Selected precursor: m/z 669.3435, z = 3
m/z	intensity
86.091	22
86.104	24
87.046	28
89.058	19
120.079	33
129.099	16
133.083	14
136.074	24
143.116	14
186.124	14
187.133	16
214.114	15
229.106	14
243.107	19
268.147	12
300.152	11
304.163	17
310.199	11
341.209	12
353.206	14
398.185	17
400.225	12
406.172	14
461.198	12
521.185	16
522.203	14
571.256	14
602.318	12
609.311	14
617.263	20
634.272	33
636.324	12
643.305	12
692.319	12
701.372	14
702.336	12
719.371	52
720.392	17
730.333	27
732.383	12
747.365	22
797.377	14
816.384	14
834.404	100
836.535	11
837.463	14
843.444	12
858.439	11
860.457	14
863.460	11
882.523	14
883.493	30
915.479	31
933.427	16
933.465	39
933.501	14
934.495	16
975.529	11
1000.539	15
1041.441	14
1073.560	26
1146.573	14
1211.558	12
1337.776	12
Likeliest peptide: [+57.0215]-GQYDLILNVVDSTNLER [moderate]
Precursor neutral mass: 2005.009 Da
Fragment annotation: [(136.074, "imm. Y"), (243.107, "b2"), (304.163, "y2"), (400.225, "y3-NH3"), (406.172, "b3"), (617.263, "b5-NH3"), (634.272, "b5"), (702.336, "y6-NH3"), (719.371, "y6"), (730.333, "b6-NH3"), (747.365, "b6"), (816.384, "y7-H2O"), (834.404, "y7"), (860.457, "b7"), (933.465, "y8"), (1073.560, "b9"), (1146.573, "y10")]

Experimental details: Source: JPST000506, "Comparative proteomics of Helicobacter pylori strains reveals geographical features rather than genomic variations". Conditions of this sample: organism: Helicobacter pylori. Peptides were produced with trypsin as the protease.